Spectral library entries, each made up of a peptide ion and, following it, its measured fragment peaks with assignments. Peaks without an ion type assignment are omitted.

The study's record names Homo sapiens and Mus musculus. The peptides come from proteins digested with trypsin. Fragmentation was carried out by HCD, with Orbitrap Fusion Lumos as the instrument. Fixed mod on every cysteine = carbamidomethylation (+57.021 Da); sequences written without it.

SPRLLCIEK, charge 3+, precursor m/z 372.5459
147.113   50 "y1", 157.097   15 "a2", 171.101   8 "b3^2", 215.139   10 "internal IE-CO", 227.643   8 "b4^2",
243.135   9 "internal IE", 246.128   55 "internal LC-CO", 254.162   24 "internal PR", 258.145   79 "y2-H2O", 274.123   26 "internal LC",
275.140   7 "y4^2", 276.156   56 "y2", 323.183   12 "b3-H2O", 341.194   59 "b3", 343.536   28 "y8^3",
367.246   19 "internal PRL", 389.240   40 "y3", 403.165   13 "internal CIE", 426.283   39 "a4", 436.268   10 "b4-H2O",
454.278   86 "b4", 466.274   31 "y7^2", 480.331   30 "internal PRLL", 505.796   6 "y8-H2O^2", 506.290   6 "y8-NH3^2",
514.801   100 "y8^2", 532.245   14 "y4-NH3", 539.368   25 "a5", 543.308   8 "internal RLLC", 549.271   75 "y4",
549.352   25 "b5-H2O", 567.362   60 "b5", 640.361   41 "internal PRLLC", 662.355   9 "y5", 699.398   6 "a6",
727.393   20 "b6", 753.445   24 "internal PRLLCI", 775.440   6 "y6"
Probability correct: 99%

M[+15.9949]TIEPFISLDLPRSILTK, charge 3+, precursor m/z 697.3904
147.113   8 "y1", 221.095   14 "a2", 248.161   11 "y2", 249.090   36 "b2", 344.163   7 "b3-H2O",
358.213   7 "internal PFI", 362.174   18 "b3", 491.218   9 "b4", 621.875   8 "y11^2", 622.376   8 "y11^2+i",
691.385   7 "parent-H2O^3", 691.719   10 "parent-NH3^3", 751.951   6 "y13^2", 752.450   7 "y13^2+i", 800.477   85 "y14^2",
800.979   100 "y14^2+i", 814.513   13 "y7", 855.993   16 "y15-H2O^2", 856.496   23 "y15-H2O^2+i", 864.998   24 "y15^2",
865.499   35 "y15^2+i", 921.543   16 "y16^2", 922.044   21 "y16^2+i", 927.598   12 "y8", 1042.626   11 "y9",
1242.741   23 "y11", 1355.818   7 "y12"
Probability correct: 99%

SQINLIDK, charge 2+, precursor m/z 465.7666
147.113   7 "y1", 188.103   3 "a2", 198.088   3 "b2-H2O", 199.072   6 "b2-NH3", 200.140   4 "internal IN-CO",
216.098   57 "b2", 228.135   15 "internal IN", 244.130   2 "y2-H2O", 262.140   23 "y2", 329.183   3 "b3",
341.219   23 "internal INL", 342.203   1 "internal LID", 375.225   18 "y3", 413.246   10 "y7-H2O^2", 425.219   1 "b4-H2O",
426.199   2 "b4-NH3", 443.226   2 "b4", 454.303   3 "internal INLI", 456.246   3 "internal NLID", 457.254   5 "parent-NH3^2",
488.309   12 "y4", 539.284   2 "b5-NH3", 556.310   3 "b5", 585.325   5 "y5-NH3", 602.352   39 "y5",
698.411   2 "y6-NH3", 715.436   100 "y6", 826.468   26 "y7-NH3", 843.494   2 "y7"
Probability correct: 99%